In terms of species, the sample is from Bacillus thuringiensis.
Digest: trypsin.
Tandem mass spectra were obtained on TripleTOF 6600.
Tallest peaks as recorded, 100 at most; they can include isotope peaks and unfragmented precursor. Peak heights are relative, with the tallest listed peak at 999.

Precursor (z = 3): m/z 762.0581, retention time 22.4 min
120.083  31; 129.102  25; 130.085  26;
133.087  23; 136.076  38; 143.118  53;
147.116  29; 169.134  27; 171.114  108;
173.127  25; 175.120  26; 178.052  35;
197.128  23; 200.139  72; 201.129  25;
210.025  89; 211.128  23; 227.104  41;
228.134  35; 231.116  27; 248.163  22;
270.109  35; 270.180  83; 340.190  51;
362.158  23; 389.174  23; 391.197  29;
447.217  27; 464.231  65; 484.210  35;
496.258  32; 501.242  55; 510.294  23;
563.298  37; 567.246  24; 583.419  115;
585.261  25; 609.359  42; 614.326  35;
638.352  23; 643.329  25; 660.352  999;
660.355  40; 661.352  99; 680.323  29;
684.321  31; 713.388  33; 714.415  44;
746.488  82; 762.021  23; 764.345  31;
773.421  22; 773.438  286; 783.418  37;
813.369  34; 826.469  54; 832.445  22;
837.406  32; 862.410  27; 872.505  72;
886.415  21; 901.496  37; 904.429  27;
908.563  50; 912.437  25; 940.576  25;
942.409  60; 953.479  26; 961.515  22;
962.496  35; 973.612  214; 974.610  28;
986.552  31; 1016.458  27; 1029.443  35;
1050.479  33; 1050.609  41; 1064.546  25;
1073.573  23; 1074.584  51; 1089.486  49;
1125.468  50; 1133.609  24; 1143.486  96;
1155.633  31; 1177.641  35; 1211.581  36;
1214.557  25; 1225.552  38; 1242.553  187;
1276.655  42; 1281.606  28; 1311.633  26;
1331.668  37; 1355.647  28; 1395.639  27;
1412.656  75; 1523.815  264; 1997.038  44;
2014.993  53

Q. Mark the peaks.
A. 143.118 a2, 171.114 b2, 175.120 y1, 270.180 b3, 340.190 int. PEI, 464.231 y4, 563.298 y5, 609.359 b6, 643.329 y6-NH3, 660.352 y6, 661.352 y6 isotope, 684.321 int. PEISEQ, 773.438 y7, 872.505 y8, 986.552 y9, 1064.546 b10-H2O, 1073.573 y10, 1211.581 b11, 1281.606 b12-NH3, 1331.668 y12, 1395.639 b13-NH3, 1412.656 b13, 2014.993 y18

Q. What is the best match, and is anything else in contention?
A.
* GIVPEISEQEESNVIPVTGMR	99%